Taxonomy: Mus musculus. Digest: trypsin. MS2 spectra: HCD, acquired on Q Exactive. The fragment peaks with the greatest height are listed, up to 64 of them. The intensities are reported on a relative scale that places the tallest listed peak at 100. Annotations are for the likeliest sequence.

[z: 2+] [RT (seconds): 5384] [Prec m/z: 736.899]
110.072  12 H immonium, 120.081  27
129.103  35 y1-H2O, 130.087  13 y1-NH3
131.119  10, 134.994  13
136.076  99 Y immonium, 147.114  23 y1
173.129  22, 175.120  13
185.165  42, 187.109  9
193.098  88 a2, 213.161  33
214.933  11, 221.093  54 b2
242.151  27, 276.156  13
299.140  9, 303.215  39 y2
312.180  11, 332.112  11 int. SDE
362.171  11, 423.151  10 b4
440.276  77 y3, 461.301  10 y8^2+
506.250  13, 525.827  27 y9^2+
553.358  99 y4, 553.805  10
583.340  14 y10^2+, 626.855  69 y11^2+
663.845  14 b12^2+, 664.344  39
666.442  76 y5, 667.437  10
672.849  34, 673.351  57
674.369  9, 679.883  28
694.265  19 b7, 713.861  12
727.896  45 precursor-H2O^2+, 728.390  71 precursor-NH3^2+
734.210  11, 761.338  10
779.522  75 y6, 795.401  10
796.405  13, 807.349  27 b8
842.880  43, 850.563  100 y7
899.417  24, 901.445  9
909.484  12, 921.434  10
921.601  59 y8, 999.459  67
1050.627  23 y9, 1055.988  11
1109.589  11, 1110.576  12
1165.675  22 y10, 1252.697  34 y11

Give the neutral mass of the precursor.
Taking the proton mass 1.00728 off the m/z and then multiplying by 2 gives 1471.783 Da.

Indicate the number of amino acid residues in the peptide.
13 residues long.

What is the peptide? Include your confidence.
#1 GYSDEAALILHRK [99%]